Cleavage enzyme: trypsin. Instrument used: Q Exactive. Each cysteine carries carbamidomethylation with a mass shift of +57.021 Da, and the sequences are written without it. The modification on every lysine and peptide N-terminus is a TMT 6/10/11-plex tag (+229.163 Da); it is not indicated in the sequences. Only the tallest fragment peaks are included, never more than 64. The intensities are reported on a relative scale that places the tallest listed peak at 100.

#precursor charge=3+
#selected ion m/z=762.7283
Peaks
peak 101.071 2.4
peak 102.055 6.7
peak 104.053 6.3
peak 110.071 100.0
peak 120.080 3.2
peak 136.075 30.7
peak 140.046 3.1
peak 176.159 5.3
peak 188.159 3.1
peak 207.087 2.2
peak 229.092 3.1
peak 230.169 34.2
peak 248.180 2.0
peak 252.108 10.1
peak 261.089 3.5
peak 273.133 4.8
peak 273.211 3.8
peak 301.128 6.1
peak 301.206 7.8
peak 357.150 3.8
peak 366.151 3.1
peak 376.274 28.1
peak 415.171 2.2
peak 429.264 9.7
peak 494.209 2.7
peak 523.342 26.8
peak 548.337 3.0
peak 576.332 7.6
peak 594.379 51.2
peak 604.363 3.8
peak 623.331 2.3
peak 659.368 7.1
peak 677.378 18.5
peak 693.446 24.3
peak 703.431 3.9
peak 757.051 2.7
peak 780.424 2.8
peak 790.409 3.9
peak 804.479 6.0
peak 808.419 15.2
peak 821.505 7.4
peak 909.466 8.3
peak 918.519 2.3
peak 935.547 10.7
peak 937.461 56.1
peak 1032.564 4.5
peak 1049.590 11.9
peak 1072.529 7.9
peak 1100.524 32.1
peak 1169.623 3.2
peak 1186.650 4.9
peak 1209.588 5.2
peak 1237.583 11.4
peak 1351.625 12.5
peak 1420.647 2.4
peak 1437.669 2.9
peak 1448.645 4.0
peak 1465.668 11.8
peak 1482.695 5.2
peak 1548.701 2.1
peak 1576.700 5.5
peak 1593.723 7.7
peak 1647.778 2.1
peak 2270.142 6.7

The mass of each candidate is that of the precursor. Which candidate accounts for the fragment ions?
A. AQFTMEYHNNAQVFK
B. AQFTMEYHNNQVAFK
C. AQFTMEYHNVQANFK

Option B. b and y ions that find a matching peak: 16 for A, 19 for B and 14 for C.

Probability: 0.99
Annotated peaks: Q immonium (101.071); E immonium (102.055); M immonium (104.053); H immonium (110.071); F immonium (120.080); Y immonium (136.075); internal-NN (229.092); intact tag (230.169); internal-HN (252.108); internal-ME (261.089); internal-YH-CO (273.133); a1 (273.211); internal-YH (301.128); b1 (301.206); internal-NNQ (357.150); internal-HNN (366.151); y1 (376.274); internal-YHN (415.171); b2 (429.264); internal-HNNQ (494.209); y2 (523.342); a3 (548.337); b3 (576.332); y3 (594.379); b4-H2O (659.368); b4 (677.378); y4 (693.446); parent-NH3^3+ (757.051); a5 (780.424); b5-H2O (790.409); y5-NH3 (804.479); b5 (808.419); y5 (821.505); a6 (909.466); y6-NH3 (918.519); y6 (935.547); b6 (937.461); y7-NH3 (1032.564); y7 (1049.590); a7 (1072.529); b7 (1100.524); y8-NH3 (1169.623); y8 (1186.650); a8 (1209.588); b8 (1237.583); b9 (1351.625); a10 (1437.669); b10-NH3 (1448.645); b10 (1465.668); b11-NH3 (1576.700); b11 (1593.723)